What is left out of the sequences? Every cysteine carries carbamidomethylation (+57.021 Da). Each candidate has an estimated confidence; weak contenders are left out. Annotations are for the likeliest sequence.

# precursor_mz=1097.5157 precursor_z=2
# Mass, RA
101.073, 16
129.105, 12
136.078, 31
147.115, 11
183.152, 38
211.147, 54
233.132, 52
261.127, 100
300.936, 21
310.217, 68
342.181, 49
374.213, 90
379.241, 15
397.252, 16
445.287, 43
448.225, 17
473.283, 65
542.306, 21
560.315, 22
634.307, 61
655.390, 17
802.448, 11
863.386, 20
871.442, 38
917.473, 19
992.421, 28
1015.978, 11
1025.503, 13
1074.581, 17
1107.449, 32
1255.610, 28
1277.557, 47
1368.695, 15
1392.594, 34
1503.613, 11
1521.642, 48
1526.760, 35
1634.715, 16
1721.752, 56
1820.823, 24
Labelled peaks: [(147.115, "y1 +K"), (448.225, "y4 +D(-h2o)GF"), (634.307, "y5 +W"), (863.386, "y7 +ND"), (992.421, "y8 +E"), (1107.449, "y9 +D"), (1277.557, "y11 +GL"), (1392.594, "y12 +D"), (1521.642, "y13 +E"), (1634.715, "y14 +I"), (1721.752, "y15 +S"), (1820.823, "y16 +V"), (1015.978, "y18++ +PI"), (261.127, "b2 +YP"), (374.213, "b3 +I"), (473.283, "b4 +V"), (560.315, "b5 +S"), (802.448, "b7 +IE"), (917.473, "b8 +D"), (129.105, "y1-H2O"), (1503.613, "y13-H2O"), (542.306, "b5-H2O"), (655.390, "b6-H2O"), (233.132, "a2"), (445.287, "a4"), (183.152, "int PI-CO"), (211.147, "int PI"), (310.217, "int PIV"), (397.252, "int PIVS"), (136.078, "imm. Y")]
Putative peptide: YPIVSIEDGLDENDWD(-h2o)GFK
Confidence: 0.85
Chemical formula: C100H140N22O34 | Share of listed intensity explained: 81% | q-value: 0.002 | From protein: Enolase (eno, A0A1D2K5L8) | Location: 282-300 | Order taken from the database: G9-L10, N13-D14, D16-F18

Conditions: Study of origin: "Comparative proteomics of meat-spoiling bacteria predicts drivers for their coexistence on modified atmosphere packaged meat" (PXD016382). Experimental condition: material: bacterial cells; medium: meat simulation medium; time: exponential growth phase. Protein cleavage by trypsin. Run on Q Exactive HF-X, fragmented with HCD.